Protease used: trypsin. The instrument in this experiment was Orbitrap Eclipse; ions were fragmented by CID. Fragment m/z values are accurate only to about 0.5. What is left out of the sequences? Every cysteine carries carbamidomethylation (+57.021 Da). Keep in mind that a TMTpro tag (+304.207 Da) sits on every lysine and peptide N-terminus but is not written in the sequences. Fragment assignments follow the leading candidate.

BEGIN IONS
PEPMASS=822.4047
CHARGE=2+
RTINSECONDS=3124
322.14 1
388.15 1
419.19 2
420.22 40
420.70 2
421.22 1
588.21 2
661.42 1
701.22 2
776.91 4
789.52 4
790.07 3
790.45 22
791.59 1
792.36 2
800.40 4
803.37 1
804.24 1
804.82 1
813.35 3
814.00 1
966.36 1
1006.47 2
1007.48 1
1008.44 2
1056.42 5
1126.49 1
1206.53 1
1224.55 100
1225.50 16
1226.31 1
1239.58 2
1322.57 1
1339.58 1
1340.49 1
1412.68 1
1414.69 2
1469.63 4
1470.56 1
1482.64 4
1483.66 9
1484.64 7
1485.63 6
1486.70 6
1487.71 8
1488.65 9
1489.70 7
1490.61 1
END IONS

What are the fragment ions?
420.22,b1
588.21,b3
803.37,b6
813.35,precursor-H2O^2
1056.42,y9
1126.49,b8
1224.55,y11
1225.50,y11 isotope
1239.58,b9
1322.57,b10-H2O
1469.63,b11
1470.56,b11 isotope

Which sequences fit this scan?
DPAGGTYCLTER, 99%

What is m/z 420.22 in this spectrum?
The annotation at m/z 420.22 is b1, which stands for the first residue (D), charge 1+.

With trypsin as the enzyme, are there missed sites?
Missed cleavages: none.